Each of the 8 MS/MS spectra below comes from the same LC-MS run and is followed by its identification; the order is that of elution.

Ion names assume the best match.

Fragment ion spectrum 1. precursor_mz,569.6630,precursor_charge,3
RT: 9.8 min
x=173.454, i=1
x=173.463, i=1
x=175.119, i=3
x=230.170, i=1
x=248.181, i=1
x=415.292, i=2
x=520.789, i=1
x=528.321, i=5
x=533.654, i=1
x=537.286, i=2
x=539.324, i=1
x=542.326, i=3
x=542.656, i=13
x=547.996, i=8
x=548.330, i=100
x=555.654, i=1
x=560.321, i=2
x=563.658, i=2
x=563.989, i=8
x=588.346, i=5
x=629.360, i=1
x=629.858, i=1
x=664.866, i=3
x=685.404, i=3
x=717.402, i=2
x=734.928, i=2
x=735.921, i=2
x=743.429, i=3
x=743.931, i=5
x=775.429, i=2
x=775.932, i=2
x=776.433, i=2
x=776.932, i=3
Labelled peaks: {"y1": 175.119, "y5": 588.346, "b6^2+": 560.321, "b9^2+": 717.402, "a2": 415.292, "precursor-64^3+": 548.330, "precursor-18^3+": 563.658, "precursor-17^3+": 563.989, "intact tag": 230.170}
Candidate peptides:
#1 (tmt)-RGM(ox)K(tmt)GDTVNVR - 90%
Mass error: +0.5 ppm

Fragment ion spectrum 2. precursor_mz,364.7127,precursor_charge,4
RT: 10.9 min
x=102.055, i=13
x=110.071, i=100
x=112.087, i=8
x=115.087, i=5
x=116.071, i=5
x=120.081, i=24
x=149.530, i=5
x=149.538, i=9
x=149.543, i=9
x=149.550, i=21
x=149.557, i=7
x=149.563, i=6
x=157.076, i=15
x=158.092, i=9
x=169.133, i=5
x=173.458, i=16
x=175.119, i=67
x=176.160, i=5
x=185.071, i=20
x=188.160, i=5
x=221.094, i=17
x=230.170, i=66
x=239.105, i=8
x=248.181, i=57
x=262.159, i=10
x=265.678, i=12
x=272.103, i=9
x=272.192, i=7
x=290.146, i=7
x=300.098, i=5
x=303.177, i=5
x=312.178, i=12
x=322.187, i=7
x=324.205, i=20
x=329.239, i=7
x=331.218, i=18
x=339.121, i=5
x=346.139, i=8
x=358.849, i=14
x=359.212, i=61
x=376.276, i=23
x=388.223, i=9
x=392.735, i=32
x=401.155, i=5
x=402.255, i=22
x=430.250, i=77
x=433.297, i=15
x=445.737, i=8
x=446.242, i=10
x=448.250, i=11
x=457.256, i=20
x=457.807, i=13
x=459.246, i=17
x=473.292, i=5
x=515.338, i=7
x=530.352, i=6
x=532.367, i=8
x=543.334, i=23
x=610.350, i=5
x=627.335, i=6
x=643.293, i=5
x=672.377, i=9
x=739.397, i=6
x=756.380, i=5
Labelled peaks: {"y1": 175.119, "y2": 290.146, "y3^2+": 324.205, "y4^2+": 392.735, "y4^3+": 262.159, "y5^2+": 457.256, "b1": 359.212, "b2": 430.250, "b3": 543.334, "b4": 672.377, "y1-17": 158.092, "y5-18^2+": 448.250, "a1": 331.218, "a2": 402.255, "a3": 515.338, "internal-K(tmt)D": 473.292, "internal-HK(tmt)D": 610.350, "internal-EHK(tmt)D": 739.397, "imm E": 102.055, "imm H": 110.071, "imm R-17": 112.087, "intact tag": 230.170}
Candidate peptides:
#1 (tmt)-EALEHK(tmt)DR - 99%
Mass error: -2.1 ppm

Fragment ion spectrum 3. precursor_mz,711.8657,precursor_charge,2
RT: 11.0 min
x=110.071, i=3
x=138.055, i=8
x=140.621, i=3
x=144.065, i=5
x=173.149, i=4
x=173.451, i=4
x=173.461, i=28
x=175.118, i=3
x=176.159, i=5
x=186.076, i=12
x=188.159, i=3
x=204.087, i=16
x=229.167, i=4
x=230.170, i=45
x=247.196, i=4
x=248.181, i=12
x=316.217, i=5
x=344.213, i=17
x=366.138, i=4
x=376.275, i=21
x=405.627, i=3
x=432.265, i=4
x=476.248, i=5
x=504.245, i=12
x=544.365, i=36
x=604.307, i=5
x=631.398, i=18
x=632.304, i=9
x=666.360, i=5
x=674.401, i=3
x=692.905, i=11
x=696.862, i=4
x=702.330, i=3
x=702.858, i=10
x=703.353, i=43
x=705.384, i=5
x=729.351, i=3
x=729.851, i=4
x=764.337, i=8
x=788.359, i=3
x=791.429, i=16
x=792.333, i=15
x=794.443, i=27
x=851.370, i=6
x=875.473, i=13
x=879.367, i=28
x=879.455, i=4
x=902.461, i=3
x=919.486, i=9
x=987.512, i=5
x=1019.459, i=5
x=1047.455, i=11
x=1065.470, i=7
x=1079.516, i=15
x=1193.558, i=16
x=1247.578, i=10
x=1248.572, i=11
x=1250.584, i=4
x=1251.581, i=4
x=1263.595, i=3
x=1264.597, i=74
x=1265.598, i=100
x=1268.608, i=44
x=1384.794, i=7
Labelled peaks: {"y1": 376.275, "y3": 544.365, "y4": 631.398, "y5": 791.429, "y6": 919.486, "y7": 1079.516, "b1": 344.213, "b2": 504.245, "b3": 632.304, "b4": 792.333, "b5": 879.367, "b7": 1047.455, "y6-17": 902.461, "a1": 316.217, "a2": 476.248, "a3": 604.307, "a4": 764.337, "a5": 851.370, "a7": 1019.459, "precursor-18^2+": 702.858, "precursor-17^2+": 703.353, "intact tag": 230.170}
Candidate peptides:
#1 (tmt)-NC(cam)QC(cam)SPAK(tmt) - 99%
Mass error: +0.5 ppm

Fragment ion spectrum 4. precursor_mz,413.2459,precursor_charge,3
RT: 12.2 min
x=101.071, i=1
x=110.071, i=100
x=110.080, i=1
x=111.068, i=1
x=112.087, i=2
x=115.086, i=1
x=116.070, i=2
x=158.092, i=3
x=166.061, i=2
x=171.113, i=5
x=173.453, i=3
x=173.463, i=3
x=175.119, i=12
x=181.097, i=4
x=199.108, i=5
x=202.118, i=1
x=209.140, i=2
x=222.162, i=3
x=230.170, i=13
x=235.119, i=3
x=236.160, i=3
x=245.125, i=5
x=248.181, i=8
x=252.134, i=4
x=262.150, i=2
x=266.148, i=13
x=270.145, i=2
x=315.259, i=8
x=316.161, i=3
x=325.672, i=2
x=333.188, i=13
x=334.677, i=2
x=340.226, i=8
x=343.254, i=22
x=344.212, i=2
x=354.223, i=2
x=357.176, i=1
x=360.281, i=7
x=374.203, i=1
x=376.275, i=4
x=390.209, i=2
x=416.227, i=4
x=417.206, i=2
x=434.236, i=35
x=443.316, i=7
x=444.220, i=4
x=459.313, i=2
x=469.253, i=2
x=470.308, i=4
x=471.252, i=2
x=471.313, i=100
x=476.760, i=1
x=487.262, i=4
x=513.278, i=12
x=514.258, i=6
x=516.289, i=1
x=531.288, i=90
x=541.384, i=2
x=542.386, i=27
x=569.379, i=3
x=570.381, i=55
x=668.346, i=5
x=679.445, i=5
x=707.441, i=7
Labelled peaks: {"y1": 175.119, "y2": 262.150, "y3": 333.188, "y4": 434.236, "y5": 531.288, "y5^2+": 266.148, "y6": 668.346, "y6^2+": 334.677, "b1": 343.254, "b2": 471.313, "b3": 570.381, "b4": 707.441, "b4^2+": 354.223, "y1-17": 158.092, "y2-17": 245.125, "y3-17": 316.161, "y4-18": 416.227, "y4-17": 417.206, "y5-18": 513.278, "y5-17": 514.258, "y6-18^2+": 325.672, "a1": 315.259, "a2": 443.316, "a3": 542.386, "a4": 679.445, "internal-PT-28": 171.113, "internal-PT-18": 181.097, "internal-PT": 199.108, "internal-HP": 235.119, "internal-PTA-18": 252.134, "internal-PTA": 270.145, "internal-PTAS": 357.176, "imm Q": 101.071, "imm H": 110.071, "imm R-17": 112.087, "intact tag": 230.170}
Candidate peptides:
#1 (tmt)-IQVHPTASR - 99%
Mass error: +1.4 ppm

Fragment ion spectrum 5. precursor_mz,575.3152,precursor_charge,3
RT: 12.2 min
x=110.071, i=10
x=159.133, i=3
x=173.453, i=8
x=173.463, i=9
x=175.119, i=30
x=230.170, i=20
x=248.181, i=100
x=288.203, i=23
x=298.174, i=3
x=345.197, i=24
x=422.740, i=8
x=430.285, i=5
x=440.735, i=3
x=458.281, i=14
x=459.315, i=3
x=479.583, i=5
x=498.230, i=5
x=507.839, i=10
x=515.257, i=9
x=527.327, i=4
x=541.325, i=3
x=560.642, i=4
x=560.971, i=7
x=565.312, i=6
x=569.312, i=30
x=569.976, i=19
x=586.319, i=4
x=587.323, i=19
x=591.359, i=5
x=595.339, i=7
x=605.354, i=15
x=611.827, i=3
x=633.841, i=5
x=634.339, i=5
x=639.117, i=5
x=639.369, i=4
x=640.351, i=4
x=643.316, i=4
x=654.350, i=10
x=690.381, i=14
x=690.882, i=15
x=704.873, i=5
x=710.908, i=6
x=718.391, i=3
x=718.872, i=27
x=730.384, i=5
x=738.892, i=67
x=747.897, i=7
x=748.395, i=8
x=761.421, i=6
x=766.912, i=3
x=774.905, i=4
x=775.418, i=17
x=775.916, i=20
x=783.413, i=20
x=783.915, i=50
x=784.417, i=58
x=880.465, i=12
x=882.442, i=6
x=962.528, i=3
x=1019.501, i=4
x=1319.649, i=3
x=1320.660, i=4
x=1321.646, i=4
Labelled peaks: {"y1": 175.119, "y2": 288.203, "y6": 783.413, "y7": 880.465, "y7^2+": 440.735, "y9^2+": 569.312, "y10^2+": 633.841, "y11^2+": 690.381, "b1": 345.197, "b2": 458.281, "b3": 587.323, "b5^2+": 422.740, "b9^2+": 654.350, "b10^2+": 718.872, "b11^2+": 775.418, "a2": 430.285, "imm H": 110.071, "intact tag": 230.170, "y10^2+ isotope": 634.339, "y11^2+ isotope": 690.882, "b11^2+ isotope": 775.916}
Candidate peptides:
#1 (tmt)-DLETRPTQHELR - 99%
Mass error: +1.3 ppm

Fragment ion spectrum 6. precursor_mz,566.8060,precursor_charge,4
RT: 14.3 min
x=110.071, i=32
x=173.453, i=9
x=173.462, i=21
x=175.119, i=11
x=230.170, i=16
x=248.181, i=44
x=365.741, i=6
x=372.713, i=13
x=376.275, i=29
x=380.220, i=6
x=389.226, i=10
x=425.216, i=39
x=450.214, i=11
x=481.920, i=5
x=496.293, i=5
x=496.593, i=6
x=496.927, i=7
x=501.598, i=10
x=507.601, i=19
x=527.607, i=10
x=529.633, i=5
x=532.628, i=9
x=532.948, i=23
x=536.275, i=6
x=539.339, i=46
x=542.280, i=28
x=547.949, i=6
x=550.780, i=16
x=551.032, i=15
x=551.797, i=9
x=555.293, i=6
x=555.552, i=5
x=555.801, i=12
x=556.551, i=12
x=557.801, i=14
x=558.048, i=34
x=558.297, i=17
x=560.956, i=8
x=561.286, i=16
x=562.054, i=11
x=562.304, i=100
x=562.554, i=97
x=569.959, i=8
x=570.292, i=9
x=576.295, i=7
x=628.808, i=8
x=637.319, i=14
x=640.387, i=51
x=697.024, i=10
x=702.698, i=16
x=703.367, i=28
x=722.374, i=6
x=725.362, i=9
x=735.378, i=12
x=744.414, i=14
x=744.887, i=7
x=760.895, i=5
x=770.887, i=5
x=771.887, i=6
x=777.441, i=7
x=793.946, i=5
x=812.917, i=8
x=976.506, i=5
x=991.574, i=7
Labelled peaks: {"y1": 376.275, "y2": 539.339, "y3": 640.387, "y4": 777.441, "y4^2+": 389.226, "y6": 991.574, "y6^2+": 496.293, "y10^2+": 760.895, "y10^3+": 507.601, "b5": 744.414, "b5^2+": 372.713, "b9^2+": 637.319, "b9^3+": 425.216, "b11^3+": 496.593, "b12^2+": 812.917, "b12^3+": 542.280, "y4-18^2+": 380.220, "b9-17^2+": 628.808, "b11-18^2+": 735.378, "precursor-18^4+": 562.304, "precursor-17^4+": 562.554, "imm H": 110.071, "intact tag": 230.170, "b11^3+ isotope": 496.927}
Candidate peptides:
#1 (tmt)-SVGRDEREDITHTYK(tmt) - 90%
Mass error: -0.6 ppm

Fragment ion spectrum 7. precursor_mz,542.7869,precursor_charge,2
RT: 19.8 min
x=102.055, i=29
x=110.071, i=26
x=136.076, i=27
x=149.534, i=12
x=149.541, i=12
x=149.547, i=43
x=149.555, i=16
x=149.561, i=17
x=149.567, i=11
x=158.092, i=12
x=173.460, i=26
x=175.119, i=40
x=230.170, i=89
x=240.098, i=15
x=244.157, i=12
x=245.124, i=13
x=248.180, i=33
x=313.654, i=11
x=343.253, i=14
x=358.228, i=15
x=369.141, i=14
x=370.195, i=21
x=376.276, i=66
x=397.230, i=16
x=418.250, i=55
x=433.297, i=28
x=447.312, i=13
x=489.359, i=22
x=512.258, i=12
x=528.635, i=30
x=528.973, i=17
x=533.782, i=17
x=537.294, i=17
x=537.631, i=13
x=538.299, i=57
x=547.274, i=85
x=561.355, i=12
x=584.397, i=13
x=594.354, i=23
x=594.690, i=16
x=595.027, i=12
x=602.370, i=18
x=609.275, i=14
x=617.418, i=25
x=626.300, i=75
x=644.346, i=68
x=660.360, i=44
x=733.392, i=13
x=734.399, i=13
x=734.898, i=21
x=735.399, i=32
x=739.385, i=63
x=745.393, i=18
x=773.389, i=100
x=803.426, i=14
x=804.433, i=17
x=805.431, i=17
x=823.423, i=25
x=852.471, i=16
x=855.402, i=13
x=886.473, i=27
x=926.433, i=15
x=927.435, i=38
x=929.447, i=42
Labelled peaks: {"y1": 175.119, "y4": 538.299, "b3": 547.274, "b4": 660.360, "b5": 823.423, "y1-17": 158.092, "y2-17": 245.124, "precursor-18^2+": 533.782, "imm Y": 136.076, "intact tag": 230.170}
Candidate peptides:
#1 (tmt)-AMDLYSR - 90%
Mass error: +0.6 ppm

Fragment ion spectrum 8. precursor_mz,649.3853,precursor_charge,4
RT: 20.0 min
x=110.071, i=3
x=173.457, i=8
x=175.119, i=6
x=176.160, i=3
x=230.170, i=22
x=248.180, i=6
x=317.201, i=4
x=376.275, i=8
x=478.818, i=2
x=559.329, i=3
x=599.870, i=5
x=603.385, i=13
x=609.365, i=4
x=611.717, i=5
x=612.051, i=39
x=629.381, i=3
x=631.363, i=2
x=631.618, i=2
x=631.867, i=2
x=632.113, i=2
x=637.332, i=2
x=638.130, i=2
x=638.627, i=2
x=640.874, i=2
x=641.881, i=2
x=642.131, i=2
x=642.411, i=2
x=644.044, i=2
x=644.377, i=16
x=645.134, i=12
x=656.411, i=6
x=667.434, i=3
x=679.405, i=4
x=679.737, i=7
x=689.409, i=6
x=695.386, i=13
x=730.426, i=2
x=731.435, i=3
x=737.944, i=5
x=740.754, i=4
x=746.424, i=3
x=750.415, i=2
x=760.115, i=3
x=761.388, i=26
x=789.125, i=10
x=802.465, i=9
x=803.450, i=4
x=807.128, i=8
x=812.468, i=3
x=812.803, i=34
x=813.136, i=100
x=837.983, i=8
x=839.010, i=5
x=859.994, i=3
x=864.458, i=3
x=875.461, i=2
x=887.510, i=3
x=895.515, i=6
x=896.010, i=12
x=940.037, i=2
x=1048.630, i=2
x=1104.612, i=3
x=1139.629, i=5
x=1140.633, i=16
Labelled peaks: {"y1": 376.275, "y7^2+": 603.385, "y9^2+": 689.409, "y11^3+": 612.051, "y13^3+": 679.405, "y15^3+": 760.115, "b1": 317.201, "b3": 559.329, "b5": 761.388, "b7^2+": 609.365, "b9^2+": 695.386, "precursor-17^4+": 645.134, "internal-DVK(tmt)G": 629.381, "internal-K(tmt)GDT": 631.363, "internal-GNLK(tmt)": 642.411, "intact tag": 230.170, "y13^3+ isotope": 679.737}
Candidate peptides:
#1 (tmt)-SLESDVK(tmt)GDTSGNLK(tmt)K(tmt) - 90%
Mass error: +0.9 ppm

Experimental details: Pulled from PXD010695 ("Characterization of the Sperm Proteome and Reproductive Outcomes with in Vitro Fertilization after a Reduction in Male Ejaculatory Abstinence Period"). The sample is from Homo sapiens. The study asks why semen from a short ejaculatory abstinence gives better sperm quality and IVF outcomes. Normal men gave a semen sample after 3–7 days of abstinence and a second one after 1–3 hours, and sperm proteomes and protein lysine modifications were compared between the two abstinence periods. Proteins were subjected to digestion with trypsin. Spectra were acquired by HCD fragmentation; the instrument was Orbitrap Fusion.